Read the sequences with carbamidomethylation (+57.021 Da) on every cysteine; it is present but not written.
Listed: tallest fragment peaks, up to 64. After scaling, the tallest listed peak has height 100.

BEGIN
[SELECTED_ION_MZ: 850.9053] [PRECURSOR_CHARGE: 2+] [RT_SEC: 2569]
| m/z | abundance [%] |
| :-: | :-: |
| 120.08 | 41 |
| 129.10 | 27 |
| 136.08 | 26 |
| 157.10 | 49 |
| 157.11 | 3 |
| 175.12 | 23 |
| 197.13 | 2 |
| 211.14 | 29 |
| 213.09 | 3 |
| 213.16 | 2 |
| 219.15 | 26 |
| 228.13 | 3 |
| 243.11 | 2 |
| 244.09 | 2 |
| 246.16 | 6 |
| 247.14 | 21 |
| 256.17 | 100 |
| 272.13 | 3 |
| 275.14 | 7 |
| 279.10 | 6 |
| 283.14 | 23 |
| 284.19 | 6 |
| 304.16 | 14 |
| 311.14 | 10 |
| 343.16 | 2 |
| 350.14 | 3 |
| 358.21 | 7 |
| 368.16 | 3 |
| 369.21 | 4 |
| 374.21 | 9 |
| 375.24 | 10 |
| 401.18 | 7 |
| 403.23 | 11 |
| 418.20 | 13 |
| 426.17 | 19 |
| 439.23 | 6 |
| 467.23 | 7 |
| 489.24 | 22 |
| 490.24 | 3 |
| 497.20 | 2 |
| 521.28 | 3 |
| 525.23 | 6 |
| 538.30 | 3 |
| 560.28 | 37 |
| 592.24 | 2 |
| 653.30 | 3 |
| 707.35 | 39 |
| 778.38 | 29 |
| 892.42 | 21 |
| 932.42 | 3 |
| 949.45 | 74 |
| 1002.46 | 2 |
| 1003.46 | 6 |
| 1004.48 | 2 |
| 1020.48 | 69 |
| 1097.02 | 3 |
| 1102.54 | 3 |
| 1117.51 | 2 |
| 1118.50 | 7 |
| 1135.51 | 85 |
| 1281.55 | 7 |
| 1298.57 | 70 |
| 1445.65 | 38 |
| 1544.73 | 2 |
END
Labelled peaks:
y1 +R 175.12
y2 +E 304.16
y3 +N 418.20
y4 +A 489.24
y5 +A 560.28
y6 +F 707.35
y7 +A 778.38
y8 +N 892.42
y9 +G 949.45
y10 +A 1020.48
y11 +D 1135.51
y12 +Y 1298.57
y13 +F 1445.65
b2 +GV 157.10
b3 +V 256.17
b4 +F 403.23
y1-H2O 157.11
y3-NH3 401.18
y9-NH3 932.42
y10-NH3 1003.46
y11-H2O 1117.51
y12-NH3 1281.55
a2 129.10
a4 375.24
int. VF-CO 219.15
int. AGN 243.11
int. NE 244.09
int. VF 247.14
int. YD 279.10
int. FY-CO 283.14
int. FY 311.14
int. YDA 350.14
int. FYD 426.17
int. FYDA 497.20
int. VFYD 525.23
immonium F 120.08
immonium Y 136.08
Candidates: {"GVVFYDAGNAFAANER": 0.99}
Modifications: none
Formula: C76H109N21O24
Mass error: +0.4 ppm
Matched intensity: 88%
From protein: Outer membrane protein assembly factor BamA (MXAN_4728, Q1D383)

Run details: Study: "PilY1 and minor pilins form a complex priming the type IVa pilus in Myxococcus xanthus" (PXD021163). Organism of origin: Myxococcus xanthus DK 1622. Sample conditions: strain: DK1622 derivative. Enzyme: trypsin. Measurements were performed with Q Exactive as the instrument.